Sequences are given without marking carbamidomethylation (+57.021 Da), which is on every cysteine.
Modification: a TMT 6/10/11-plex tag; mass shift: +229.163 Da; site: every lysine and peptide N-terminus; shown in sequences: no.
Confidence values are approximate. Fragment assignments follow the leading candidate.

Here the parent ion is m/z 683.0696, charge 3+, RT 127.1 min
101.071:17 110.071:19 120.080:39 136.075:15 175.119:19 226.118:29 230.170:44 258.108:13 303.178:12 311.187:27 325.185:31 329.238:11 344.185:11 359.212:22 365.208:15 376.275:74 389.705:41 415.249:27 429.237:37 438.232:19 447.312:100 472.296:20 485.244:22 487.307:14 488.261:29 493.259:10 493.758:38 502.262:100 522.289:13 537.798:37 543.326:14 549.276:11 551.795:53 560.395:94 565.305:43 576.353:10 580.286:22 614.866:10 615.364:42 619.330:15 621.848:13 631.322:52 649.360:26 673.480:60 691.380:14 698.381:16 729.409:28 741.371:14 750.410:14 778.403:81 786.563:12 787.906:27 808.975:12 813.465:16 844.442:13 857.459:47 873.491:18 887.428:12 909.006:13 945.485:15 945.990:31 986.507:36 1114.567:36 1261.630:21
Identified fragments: 376.275 -> y(1)+ +K | 447.312 -> y(2)+ +A | 560.395 -> y(3)+ +L | 673.480 -> y(4)+ +L | 786.563 -> y(5)+ +L | 329.238 -> b(1)+ +V | 487.307 -> b(3)+ +TG | 615.364 -> b(4)+ +Q | 729.409 -> b(5)+ +N | 857.459 -> b(6)+ +Q | 986.507 -> b(7)+ +E | 1114.567 -> b(8)+ +Q | 1261.630 -> b(9)+ +F | 101.071 -> Q immonium | 120.080 -> F immonium | 230.170 -> tag ion
Top hit: VTGQNQEQFLLLAK
Estimated probability: 99%
PTMs: only the fixed ones; Formula: C87[13C]8H157N21[15N]2O26; Bonds covered: 12 of 13; From protein: PCI domain-containing protein (COPS7A, A0ABI7YDA4); Species: Felis catus; Precursor neutral mass: 2046.187 Da

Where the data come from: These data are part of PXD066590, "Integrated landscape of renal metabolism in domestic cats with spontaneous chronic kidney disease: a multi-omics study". Organism of origin: Felis catus. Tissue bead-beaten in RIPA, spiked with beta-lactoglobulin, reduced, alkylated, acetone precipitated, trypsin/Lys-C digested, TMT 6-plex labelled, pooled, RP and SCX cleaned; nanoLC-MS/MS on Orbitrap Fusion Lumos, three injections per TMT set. The sample: material: kidney medulla. The digestion used trypsin. Tandem mass spectra were obtained on Orbitrap Fusion Lumos.